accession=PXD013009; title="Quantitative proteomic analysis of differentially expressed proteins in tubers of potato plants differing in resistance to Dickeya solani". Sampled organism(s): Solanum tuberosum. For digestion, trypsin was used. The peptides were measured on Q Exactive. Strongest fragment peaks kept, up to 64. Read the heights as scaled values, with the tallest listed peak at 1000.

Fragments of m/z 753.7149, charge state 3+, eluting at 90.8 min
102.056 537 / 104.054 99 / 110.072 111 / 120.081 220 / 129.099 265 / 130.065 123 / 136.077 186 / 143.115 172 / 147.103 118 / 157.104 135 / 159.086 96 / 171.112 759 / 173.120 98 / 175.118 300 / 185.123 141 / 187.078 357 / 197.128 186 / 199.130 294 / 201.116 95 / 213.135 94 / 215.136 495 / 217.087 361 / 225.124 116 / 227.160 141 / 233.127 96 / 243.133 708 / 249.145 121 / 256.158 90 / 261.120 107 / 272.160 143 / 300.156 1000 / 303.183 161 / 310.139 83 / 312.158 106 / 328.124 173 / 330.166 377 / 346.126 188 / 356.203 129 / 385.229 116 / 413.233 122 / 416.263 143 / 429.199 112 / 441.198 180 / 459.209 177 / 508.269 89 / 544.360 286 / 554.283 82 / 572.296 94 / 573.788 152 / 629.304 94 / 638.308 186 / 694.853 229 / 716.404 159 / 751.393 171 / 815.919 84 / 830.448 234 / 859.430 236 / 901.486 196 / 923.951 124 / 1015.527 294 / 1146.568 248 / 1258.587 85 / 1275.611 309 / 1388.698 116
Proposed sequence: LGELESELIEMNANGDKLQR (99%)
Precursor error: +0.7 ppm
Explained intensity: 60%
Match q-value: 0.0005
Stretches of unproven order: L1-G2, G15-D16, L18-Q19
Identified fragments: 102.06 immonium E; 104.05 immonium M; 171.11 b(2); 175.12 y(1); 225.12 internal-EL-H2O; 243.13 internal-EL; 272.16 a(3); 300.16 b(3); 312.16 internal-LES-H2O; 330.17 internal-LES; 346.13 internal-ESE; 416.26 y(3); 429.20 internal-GELE; 459.21 internal-ELES; 508.27 y(9)^2+; 544.36 y(4); 573.79 y(10)^2+; 638.31 y(11)^2+; 694.85 y(12)^2+; 716.40 y(6); 751.39 y(13)^2+; 815.92 y(14)^2+; 830.45 y(7); 859.43 y(15)^2+; 901.49 y(8); 923.95 y(16)^2+; 1015.53 y(9); 1146.57 y(10); 1258.59 y(11)-NH3; 1275.61 y(11); 1388.70 y(12)